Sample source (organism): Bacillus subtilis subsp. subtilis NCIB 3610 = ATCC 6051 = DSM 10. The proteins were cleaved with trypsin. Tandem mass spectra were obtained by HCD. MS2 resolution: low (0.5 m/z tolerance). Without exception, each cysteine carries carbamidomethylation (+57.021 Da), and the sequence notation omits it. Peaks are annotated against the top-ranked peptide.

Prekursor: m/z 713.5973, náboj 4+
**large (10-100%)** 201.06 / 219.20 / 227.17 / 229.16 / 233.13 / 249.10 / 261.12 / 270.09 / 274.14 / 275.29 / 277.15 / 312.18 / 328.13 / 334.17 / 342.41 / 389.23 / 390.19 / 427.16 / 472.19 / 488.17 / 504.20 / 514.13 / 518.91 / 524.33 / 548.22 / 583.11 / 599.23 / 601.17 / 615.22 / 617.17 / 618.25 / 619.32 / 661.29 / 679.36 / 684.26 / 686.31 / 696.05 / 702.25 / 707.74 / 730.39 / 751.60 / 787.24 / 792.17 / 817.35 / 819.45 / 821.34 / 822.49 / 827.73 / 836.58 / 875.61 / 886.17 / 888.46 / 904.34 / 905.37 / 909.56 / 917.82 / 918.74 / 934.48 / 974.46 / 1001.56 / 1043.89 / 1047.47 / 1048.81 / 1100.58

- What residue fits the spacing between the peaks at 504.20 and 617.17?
  The gap amounts to 112.97; the matching residue is leucine or isoleucine (L/I) at residue mass 113.08.

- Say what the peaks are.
  274.14 is y2, 389.23 is y3, 504.20 is y4, 617.17 is y5, 730.39 is y6, 817.35 is y7, 904.34 is y8, 707.74 is b12++, 751.60 is b13++, 836.58 is b15++, 917.82 is b16++, 974.46 is b17++, 599.23 is y5-H2O, 201.06 is b2-H2O, 618.25 is y5 isotope, 905.37 is y8 isotope

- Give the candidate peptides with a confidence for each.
  AM[Oxidation]DVCANHKIEESVAYLSSIIDDVR [confident]

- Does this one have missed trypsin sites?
  The number of missed sites is 1: after K9.

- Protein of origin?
  Uncharacterized protein YfmG (yfmG, O34722), residues 109 to 133.